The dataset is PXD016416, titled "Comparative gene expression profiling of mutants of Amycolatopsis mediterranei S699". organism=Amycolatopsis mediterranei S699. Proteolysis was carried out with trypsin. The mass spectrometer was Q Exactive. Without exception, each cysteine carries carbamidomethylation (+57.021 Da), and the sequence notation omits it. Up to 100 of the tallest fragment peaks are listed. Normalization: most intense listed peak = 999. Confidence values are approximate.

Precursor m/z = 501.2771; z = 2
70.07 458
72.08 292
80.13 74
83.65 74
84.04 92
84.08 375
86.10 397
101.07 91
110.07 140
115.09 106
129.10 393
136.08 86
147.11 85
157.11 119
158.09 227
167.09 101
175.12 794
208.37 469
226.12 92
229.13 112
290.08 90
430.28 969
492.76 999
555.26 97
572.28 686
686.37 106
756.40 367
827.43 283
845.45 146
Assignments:
492.76	precursor-NH3++
430.28	y4
175.12	y1
572.28	b5
86.10	L/I immonium
756.40	b7
827.43	b8
158.09	y1-NH3
845.45	y8
157.11	y1-H2O
229.13	b4++
555.26	b5-NH3
84.04	Q-NH3 immonium
101.07	Q immonium
Proposed peptide: RQATDLAAR
Confidence: 98%
Modified residues: none; Theoretical neutral mass: 1000.5414 Da; Error: -1.7 ppm; Explained intensity: 65%; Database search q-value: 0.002; Species: Amycolatopsis mediterranei; Measured neutral mass: 1000.540 Da